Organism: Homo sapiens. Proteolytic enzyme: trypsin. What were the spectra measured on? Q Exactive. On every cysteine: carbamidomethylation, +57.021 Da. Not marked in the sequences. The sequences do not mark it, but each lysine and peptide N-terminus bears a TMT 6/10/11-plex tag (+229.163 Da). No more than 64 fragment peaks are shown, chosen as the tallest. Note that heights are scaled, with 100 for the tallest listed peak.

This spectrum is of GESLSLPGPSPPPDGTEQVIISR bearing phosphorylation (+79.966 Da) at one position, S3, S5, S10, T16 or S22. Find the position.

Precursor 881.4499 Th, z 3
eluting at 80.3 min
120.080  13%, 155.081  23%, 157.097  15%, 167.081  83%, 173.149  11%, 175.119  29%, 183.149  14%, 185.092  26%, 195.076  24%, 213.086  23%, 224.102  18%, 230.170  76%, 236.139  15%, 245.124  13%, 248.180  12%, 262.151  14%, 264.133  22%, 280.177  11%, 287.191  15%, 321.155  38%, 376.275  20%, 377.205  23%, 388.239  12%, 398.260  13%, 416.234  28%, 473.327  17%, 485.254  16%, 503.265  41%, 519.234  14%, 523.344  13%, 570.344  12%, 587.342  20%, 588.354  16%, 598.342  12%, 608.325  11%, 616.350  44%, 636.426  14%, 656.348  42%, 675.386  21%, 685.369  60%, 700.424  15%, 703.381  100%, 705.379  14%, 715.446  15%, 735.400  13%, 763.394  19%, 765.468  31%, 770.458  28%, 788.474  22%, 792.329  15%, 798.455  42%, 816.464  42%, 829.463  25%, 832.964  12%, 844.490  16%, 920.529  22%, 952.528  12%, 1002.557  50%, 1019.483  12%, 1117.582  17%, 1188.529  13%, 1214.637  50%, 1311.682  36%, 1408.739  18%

The answer is S10, corresponding to GESLSLPGPS[+79.9663]PPPDGTEQVIISR. Judged by b5 at 703.381 and b6 at 816.464, the fit is to S10 and not to S5. The site that agrees with y12²⁺ at 656.348, y9 at 1002.557 and y11 at 1214.637 is S10 and not T16. Compatible with b4 at 616.350, b5 at 703.381 and b6 at 816.464: S10. Not compatible: S3.

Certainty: high, 99%
Assigned peaks:
b5	703.381
intact tag	230.170
b5-H2O	685.369
y11	1214.637
y9	1002.557
b4	616.350
y12²⁺	656.348
b6	816.464
b6-H2O	798.455
b3	503.265
y12	1311.682
y1	175.119
b2	416.234
PD-CO internal	185.092
PD internal	213.086
PG internal	155.081
a6	788.474
a5	675.386
y13	1408.739
y10	1117.582
b3-H2O	485.254
a4	588.354
y7	844.490
y6	715.446
b1	287.191
y2	262.151
y2-NH3	245.124
b4-H2O	598.342
b8-H2O	952.528
a2	388.239